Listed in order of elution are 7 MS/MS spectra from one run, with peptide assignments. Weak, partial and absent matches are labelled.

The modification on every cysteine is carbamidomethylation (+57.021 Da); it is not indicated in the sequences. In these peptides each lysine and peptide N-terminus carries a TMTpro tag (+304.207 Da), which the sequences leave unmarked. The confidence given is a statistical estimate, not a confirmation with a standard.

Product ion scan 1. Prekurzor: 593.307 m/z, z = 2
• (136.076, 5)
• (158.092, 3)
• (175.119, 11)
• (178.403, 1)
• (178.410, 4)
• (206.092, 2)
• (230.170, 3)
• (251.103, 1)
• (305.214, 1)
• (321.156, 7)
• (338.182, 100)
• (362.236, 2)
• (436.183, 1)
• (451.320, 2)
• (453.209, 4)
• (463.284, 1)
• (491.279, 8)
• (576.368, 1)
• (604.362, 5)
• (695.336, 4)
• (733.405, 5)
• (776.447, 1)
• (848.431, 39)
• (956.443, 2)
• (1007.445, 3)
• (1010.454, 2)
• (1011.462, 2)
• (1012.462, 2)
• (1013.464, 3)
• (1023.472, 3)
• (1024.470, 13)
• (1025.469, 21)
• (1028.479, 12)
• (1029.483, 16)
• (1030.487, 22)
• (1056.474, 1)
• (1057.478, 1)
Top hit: GEIEDYR - high, 99%
Modifications: only the fixed ones
Annotated peaks: y1+ at 175.12; y2+ at 338.18; y3+ at 453.21; y5+ at 695.34; b1+ at 362.24; b2+ at 491.28; b3+ at 604.36; b4+ at 733.41; b5+ at 848.43; y1-NH3+ at 158.09; y2-NH3+ at 321.16; y3-NH3+ at 436.18; a2+ at 463.28; a3+ at 576.37; immonium Y at 136.08; whole tag at 305.21

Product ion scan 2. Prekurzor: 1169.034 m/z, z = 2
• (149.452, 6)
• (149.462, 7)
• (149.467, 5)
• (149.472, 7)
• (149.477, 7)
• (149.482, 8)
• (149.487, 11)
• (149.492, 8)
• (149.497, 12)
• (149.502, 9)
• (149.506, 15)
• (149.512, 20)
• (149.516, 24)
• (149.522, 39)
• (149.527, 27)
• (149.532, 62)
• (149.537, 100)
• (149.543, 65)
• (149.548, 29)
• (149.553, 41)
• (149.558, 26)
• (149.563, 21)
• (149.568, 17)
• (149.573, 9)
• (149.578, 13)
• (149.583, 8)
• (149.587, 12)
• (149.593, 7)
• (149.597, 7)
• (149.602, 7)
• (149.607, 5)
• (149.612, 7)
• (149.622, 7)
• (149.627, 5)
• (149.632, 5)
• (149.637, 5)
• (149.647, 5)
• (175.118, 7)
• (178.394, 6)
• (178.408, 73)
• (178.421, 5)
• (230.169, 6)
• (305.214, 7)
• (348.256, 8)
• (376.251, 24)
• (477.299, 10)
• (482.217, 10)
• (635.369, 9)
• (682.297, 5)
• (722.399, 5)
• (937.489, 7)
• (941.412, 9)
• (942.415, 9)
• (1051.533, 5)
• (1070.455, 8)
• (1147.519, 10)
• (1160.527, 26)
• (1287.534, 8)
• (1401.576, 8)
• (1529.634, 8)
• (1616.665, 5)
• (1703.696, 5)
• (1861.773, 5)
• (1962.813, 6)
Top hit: ATGTSSGANSEESTAAEFCR - fairly high, 90%
Modifications: only the fixed ones
Annotated peaks: y1+ at 175.12; y3+ at 482.22; y5+ at 682.30; y8+ at 941.41; y9+ at 1070.46; b1+ at 376.25; b2+ at 477.30; b4+ at 635.37; b5+ at 722.40; b8+ at 937.49; b9+ at 1051.53; a1+ at 348.26; precursor-NH3++ at 1160.53; whole tag at 305.21; y8+ iso1 at 942.42

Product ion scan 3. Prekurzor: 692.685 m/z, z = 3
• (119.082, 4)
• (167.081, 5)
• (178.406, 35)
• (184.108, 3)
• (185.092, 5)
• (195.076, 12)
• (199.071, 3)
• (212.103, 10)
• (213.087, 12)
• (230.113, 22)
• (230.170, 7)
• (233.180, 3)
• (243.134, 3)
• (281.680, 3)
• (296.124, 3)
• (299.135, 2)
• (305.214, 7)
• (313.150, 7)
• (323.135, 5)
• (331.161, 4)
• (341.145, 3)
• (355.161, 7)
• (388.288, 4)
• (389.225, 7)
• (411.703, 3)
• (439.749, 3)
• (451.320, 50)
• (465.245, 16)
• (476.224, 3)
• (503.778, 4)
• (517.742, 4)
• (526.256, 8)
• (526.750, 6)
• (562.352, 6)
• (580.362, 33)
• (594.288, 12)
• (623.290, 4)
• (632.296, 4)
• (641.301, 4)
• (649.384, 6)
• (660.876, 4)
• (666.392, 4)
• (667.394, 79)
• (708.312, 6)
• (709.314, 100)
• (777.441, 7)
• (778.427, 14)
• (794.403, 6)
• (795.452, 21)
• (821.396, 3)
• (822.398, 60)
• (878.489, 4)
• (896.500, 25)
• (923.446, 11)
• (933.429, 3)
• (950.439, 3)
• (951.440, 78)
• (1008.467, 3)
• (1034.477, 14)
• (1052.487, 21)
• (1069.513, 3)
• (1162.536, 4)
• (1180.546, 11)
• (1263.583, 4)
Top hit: CEDLETQTQSEK - high, 99%
Modifications: only the fixed ones
Annotated peaks: y1+ at 451.32; y2+ at 580.36; y3+ at 667.39; y4+ at 795.45; y5+ at 896.50; b1+ at 465.25; b2+ at 594.29; b3+ at 709.31; b4+ at 822.40; b5+ at 951.44; b6+ at 1052.49; b7+ at 1180.55; y2-H2O+ at 562.35; y2-H2O++ at 281.68; y3-H2O+ at 649.38; y4-H2O+ at 777.44; y4-NH3+ at 778.43; y4-H2O++ at 389.23; y5-H2O+ at 878.49; y5-H2O++ at 439.75; y6-H2O++ at 503.78; b5-H2O+ at 933.43; b6-H2O+ at 1034.48; b7-H2O+ at 1162.54; b8-H2O+ at 1263.58; a4+ at 794.40; a5+ at 923.45; internal TQ-H2O at 212.10; internal TQ at 230.11; internal LE at 243.13; internal TQT-H2O at 313.15; internal TQT at 331.16; whole tag at 305.21

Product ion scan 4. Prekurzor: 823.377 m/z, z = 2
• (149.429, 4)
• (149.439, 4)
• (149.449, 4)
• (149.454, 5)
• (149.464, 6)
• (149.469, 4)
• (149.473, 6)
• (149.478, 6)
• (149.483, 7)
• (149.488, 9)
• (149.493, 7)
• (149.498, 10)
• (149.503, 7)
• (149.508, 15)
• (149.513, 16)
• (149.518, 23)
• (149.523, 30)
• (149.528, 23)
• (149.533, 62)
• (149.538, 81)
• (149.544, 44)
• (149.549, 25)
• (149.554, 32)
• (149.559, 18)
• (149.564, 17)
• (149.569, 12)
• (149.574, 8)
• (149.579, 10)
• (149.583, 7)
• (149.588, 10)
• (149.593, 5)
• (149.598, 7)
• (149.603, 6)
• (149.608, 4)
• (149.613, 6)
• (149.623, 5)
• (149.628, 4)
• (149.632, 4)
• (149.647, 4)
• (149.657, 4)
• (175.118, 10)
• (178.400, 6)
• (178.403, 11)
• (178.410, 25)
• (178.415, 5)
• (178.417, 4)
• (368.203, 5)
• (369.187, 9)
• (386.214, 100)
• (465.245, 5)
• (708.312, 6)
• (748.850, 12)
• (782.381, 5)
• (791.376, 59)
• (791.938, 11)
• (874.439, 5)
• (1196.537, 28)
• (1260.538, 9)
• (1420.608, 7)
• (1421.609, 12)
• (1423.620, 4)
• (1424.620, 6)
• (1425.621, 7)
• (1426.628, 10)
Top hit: CM(+15.99)CPLYDPNR - fairly high, 90%
Modifications: oxidation on M2
Annotated peaks: y1+ at 175.12; y3+ at 386.21; y7+ at 874.44; b1+ at 465.25; b7+ at 1260.54; y3-H2O+ at 368.20; y3-NH3+ at 369.19; b3-CH4SO+ at 708.31; b7-CH4SO+ at 1196.54; precursor-CH4SO++ at 791.38

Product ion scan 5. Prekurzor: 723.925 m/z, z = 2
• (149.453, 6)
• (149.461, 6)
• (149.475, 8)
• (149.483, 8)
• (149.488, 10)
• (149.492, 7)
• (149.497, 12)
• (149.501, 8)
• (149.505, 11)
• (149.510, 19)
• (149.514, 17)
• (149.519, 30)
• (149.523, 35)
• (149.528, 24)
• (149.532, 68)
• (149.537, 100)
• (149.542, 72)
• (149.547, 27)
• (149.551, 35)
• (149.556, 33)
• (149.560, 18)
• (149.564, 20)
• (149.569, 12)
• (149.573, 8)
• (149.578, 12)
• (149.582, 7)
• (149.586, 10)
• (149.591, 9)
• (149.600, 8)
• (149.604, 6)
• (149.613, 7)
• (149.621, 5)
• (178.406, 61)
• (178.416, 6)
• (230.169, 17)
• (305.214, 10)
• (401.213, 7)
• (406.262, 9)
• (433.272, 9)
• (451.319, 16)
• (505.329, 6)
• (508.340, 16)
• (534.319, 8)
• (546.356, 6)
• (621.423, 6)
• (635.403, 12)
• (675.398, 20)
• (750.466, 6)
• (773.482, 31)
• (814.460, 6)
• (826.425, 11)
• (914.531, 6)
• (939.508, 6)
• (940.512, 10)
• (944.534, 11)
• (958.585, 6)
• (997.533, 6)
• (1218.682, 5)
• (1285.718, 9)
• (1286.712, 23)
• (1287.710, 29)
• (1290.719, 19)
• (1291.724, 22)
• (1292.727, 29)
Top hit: TQYELGK - fairly high, 90%
Modifications: only the fixed ones
Annotated peaks: y1+ at 451.32; y2+ at 508.34; y3+ at 621.42; y4+ at 750.47; b1+ at 406.26; b2+ at 534.32; b4+ at 826.43; b5+ at 939.51; whole tag at 305.21

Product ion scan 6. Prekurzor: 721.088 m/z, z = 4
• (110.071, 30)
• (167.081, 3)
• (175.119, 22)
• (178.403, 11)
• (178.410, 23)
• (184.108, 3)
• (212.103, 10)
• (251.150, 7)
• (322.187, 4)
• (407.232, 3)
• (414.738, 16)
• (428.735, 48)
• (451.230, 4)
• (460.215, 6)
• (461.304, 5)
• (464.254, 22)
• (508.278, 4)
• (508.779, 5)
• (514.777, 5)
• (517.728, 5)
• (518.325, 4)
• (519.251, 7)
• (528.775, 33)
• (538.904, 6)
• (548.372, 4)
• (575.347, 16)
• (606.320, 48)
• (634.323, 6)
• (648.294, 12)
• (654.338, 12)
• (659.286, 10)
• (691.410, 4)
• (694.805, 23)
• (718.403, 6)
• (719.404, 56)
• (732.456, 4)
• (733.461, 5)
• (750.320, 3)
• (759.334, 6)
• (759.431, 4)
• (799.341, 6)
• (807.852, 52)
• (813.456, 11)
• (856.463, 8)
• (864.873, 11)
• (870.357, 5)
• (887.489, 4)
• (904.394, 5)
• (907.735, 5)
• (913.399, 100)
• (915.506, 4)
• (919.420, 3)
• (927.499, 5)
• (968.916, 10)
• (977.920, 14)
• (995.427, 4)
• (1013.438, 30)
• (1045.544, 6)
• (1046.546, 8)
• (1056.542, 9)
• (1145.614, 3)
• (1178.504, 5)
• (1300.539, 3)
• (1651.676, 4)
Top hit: WDLHAEPNPEAGPEDRDEGATDR - high, 99%
Modifications: only the fixed ones
Annotated peaks: y1+ at 175.12; y5+ at 519.25; y6+ at 648.29; y8+ at 919.42; y8++ at 460.22; y9++ at 517.73; y12++ at 659.29; y13++ at 694.81; y15++ at 807.85; y15+++ at 538.90; y16++ at 864.87; y17++ at 913.40; y18++ at 977.92; y19++ at 1013.44; b2+ at 606.32; b3+ at 719.40; b4+ at 856.46; b4++ at 428.74; b5+ at 927.50; b5++ at 464.25; b6+ at 1056.54; b6++ at 528.78; b8++ at 634.32; y12-NH3+ at 1300.54; y14-H2O++ at 750.32; y15-NH3++ at 799.34; y17-H2O++ at 904.39; y18-H2O++ at 968.92; a3+ at 691.41; internal PN-CO at 184.11; internal PN at 212.10; internal LH at 251.15; internal LHA at 322.19; internal LHAE at 451.23; immonium H at 110.07

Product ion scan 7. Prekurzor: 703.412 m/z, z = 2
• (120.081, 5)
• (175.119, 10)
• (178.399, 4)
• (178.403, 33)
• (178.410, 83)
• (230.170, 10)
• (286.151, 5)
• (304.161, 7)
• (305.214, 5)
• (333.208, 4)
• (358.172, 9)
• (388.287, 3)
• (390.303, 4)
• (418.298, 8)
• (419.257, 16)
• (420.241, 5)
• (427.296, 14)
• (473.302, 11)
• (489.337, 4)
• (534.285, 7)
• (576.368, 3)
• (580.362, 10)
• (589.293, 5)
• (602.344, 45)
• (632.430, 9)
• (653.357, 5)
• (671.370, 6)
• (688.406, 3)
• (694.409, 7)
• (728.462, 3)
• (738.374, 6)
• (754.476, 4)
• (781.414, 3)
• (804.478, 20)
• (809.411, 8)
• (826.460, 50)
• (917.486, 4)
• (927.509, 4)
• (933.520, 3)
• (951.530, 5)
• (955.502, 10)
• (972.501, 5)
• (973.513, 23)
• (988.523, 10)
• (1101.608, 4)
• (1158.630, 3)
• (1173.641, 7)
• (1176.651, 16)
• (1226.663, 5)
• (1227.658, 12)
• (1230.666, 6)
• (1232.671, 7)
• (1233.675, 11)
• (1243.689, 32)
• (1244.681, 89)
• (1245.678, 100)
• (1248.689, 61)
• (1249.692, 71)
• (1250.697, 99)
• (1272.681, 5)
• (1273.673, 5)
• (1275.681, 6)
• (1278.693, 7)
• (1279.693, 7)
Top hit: LSASYEK - medium, 80% or LASSYEK - very low, 5%
The peaks leave doubt about the order of one residue pair.
Annotated peaks (top candidate): y2+ at 580.36; y6+ at 988.52; b1+ at 418.30; b3+ at 576.37; b5+ at 826.46; b6+ at 955.50; a1+ at 390.30; a6+ at 927.51; precursor-H2O++ at 694.41; whole tag at 305.21

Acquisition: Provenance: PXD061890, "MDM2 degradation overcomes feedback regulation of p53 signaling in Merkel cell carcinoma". organism=Homo sapiens. Enzymatic digestion was performed using trypsin. Setup: Orbitrap Fusion Lumos, HCD.